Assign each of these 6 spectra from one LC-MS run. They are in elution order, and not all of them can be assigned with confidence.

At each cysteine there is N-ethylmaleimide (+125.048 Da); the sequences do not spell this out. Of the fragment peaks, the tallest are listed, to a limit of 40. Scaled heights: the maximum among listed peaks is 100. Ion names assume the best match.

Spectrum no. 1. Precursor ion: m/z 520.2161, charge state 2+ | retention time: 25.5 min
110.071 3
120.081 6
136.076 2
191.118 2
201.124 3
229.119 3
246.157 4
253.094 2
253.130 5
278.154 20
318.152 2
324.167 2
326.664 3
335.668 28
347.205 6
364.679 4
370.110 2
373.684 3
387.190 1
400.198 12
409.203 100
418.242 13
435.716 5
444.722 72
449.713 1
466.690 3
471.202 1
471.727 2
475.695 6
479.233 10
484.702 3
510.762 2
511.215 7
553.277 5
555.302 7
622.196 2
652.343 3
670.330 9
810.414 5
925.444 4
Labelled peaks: no ion series assigned
Top hit: unknown

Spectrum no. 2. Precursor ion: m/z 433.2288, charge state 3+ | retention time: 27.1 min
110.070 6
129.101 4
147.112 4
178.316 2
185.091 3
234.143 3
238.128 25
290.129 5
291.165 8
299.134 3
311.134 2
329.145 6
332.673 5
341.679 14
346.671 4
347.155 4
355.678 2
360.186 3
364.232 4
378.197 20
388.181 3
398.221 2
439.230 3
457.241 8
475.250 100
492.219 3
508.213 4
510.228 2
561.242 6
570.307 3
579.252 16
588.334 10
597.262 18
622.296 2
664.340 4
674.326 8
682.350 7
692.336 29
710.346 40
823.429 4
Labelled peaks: 147.112 = y1, 234.143 = y2, 291.165 = y3, 378.197 = y4, 475.250 = y5, 238.128 = y5(2+), 588.334 = y6, 510.228 = b5, 597.262 = b6, 299.134 = b6(2+), 710.346 = b7, 355.678 = b7(2+), 823.429 = b8, 129.101 = y1-H2O, 360.186 = y4-H2O, 457.241 = y5-H2O, 492.219 = b5-H2O, 579.252 = b6-H2O, 290.129 = b6-H2O(2+), 692.336 = b7-H2O, 346.671 = b7-H2O(2+), 682.350 = a7, 185.091 = internal PS, 329.145 = internal PSGS, 110.070 = imm. H
Top hit: PTHSSSLLPSGSK
Probability: 90%

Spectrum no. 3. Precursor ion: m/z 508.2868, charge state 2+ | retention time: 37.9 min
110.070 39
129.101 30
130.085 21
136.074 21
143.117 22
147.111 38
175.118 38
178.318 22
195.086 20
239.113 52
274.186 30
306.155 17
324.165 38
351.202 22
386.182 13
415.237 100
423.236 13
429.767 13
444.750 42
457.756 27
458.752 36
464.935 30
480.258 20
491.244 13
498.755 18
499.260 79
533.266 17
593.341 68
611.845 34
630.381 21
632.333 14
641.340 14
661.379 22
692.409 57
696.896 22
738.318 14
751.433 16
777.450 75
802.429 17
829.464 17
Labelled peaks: 175.118 = y1, 480.258 = y4, 593.341 = y5, 692.409 = y6, 829.464 = y7, 415.237 = y7(2+), 458.752 = y8(2+), 324.165 = b3, 423.236 = b4, 306.155 = b3-H2O, 110.070 = imm. H
Top hit: VSHVLTFGR
Probability: 95%

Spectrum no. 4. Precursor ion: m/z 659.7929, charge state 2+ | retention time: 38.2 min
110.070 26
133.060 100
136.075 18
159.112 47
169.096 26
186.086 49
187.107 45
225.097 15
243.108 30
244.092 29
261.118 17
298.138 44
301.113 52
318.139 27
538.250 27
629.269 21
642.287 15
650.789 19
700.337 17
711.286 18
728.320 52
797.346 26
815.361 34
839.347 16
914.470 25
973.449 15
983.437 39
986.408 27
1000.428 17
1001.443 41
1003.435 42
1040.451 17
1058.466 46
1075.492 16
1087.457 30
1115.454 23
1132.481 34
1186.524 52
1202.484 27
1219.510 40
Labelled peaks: no ion series assigned
Top hit: no confident match

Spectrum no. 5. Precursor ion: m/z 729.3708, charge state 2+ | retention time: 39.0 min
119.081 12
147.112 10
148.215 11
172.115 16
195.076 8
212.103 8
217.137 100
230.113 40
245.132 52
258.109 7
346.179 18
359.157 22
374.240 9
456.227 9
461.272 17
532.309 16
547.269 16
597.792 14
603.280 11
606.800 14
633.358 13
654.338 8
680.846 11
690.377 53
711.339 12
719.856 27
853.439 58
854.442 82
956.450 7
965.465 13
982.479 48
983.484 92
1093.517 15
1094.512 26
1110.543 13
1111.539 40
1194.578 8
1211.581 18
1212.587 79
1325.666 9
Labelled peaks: no ion series assigned
Top hit: no confident match

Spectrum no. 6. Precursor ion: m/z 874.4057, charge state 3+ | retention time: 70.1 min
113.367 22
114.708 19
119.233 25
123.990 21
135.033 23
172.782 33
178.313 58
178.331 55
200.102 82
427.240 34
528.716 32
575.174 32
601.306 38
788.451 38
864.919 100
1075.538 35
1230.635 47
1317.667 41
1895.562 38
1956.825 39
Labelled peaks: no ion series assigned
Top hit: none found

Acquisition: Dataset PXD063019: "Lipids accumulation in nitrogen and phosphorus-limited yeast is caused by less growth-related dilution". Organisms in this study: Yarrowia lipolytica and Rhodotorula toruloides. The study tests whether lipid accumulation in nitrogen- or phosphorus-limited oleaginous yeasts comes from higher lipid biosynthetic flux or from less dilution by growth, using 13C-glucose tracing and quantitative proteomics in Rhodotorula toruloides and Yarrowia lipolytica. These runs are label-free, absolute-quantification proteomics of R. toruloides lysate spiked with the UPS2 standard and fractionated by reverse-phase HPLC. Peptides were generated by digestion with trypsin. Fragmentation used: HCD.